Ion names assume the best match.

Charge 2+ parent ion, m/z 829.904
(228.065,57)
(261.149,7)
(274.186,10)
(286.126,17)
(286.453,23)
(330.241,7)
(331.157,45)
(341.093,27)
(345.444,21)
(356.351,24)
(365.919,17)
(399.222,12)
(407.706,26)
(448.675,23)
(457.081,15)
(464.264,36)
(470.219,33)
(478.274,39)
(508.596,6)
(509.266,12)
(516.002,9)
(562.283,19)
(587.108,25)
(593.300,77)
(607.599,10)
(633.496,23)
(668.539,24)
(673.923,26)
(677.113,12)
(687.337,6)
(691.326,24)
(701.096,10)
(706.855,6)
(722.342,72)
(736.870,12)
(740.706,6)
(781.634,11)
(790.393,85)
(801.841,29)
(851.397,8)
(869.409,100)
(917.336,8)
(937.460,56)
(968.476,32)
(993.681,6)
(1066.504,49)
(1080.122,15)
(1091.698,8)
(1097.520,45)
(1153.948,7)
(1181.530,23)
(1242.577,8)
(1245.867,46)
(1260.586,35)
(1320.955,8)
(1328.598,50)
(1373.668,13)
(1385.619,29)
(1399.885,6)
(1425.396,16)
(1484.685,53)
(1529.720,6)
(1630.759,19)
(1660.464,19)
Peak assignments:
  274.19 y_2 +VR
  478.27 y_4 +FG
  593.30 y_5 +D
  722.34 y_6 +E
  869.41 y_7 +F
  968.48 y_8 +V
  1097.52 y_9 +E
  1260.59 y_10 +Y
  1373.67 y_11 +L
  687.34 y_11 2+
  736.87 y_12 2+ +V
  399.22 b_4
  562.28 b_5 +Y
  691.33 b_6 +E
  790.39 b_7 +V
  937.46 b_8 +F
  1066.50 b_9 +E
  1181.53 b_10 +D
  1328.60 b_11 +F
  1385.62 b_12 +G
  1484.69 b_13 +V
  851.40 y_7-H2O
  1242.58 y_10-H2O
Putative IDs:
1. DAVLYEVFEDFGVR: 99%
Elemental formula: C77H111N17O24
Theoretical neutral mass: 1657.7988 Da
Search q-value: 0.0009
Source protein: Ommochrome-binding protein-like (A0A8R2AL74)
Residues the ladder does not order: D1-A2

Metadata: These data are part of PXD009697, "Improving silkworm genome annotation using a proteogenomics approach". The material is from Bombyx mori. Digestion enzyme: trypsin. Data acquired on LTQ Orbitrap.